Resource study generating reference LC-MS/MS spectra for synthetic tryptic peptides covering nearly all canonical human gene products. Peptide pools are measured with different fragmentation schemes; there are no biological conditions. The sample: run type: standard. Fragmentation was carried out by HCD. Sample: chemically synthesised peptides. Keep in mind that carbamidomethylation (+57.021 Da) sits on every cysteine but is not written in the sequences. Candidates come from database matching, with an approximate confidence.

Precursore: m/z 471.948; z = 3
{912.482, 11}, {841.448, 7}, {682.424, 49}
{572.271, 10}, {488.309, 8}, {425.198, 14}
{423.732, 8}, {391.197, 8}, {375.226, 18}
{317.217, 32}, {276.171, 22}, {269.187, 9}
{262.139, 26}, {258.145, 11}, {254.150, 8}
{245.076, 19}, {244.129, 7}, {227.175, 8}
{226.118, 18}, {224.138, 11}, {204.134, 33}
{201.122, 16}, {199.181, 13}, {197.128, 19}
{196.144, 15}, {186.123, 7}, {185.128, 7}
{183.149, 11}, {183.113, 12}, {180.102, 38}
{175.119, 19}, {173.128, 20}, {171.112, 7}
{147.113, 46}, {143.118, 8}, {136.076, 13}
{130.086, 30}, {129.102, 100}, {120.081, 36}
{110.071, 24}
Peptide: QLLSNKELILDK (0.90)
Formula: C63H112N16O20 | Monoisotopic mass: 1412.8239 Da | Precursor neutral mass: 1412.822 Da | Order taken from the database: Q1-L8
Peak annotations: y1-H2O (129.102); y1 (147.113); y1-NH3 (130.086); y2 (262.139); y3 (375.226); b2-H2O (224.138); y4 (488.309); y2-H2O (244.129)